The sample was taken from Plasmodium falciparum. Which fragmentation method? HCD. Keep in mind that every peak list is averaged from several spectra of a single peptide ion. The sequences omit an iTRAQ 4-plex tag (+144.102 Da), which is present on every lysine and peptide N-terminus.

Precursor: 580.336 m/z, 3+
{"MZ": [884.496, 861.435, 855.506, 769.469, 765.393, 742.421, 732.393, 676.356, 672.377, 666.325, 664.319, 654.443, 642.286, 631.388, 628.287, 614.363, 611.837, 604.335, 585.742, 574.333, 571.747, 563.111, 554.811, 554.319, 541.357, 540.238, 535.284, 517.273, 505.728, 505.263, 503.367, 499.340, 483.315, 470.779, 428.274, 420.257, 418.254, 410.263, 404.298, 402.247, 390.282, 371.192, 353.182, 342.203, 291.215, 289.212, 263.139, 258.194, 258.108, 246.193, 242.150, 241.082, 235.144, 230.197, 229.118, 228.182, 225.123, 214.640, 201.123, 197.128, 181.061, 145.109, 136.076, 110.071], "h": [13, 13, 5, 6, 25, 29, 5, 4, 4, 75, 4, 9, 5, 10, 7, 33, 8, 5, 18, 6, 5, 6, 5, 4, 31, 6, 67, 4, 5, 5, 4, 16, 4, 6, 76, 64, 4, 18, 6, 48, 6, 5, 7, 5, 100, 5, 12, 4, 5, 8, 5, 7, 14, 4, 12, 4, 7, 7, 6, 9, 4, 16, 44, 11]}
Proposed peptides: {"ILQDQIDDLLHK": "99%"}
Modifications: only the fixed ones
Molecular formula: C72[13C]6H131N19[15N]2O23
Intensity explained: 42%
Bond coverage: 10 of 11
Residues the ladder does not order: L2-Q3
Fragment annotation: immonium H (110.071), cleaved tag (145.109), y2^2 (214.640), a1 (230.197), b1 (258.194), y1 (291.215), int(DLL) (342.203), y2-18 (410.263), y2 (428.274), b3 (499.340), y3 (541.357), y8-18^2 (554.319), y8-17^2 (554.811), p-18^3 (574.333), y9-18^2 (611.837), b4 (614.363), y4 (654.443), y10-17^2 (676.356), b5 (742.421), y5 (769.469), b6 (855.506), y6 (884.496)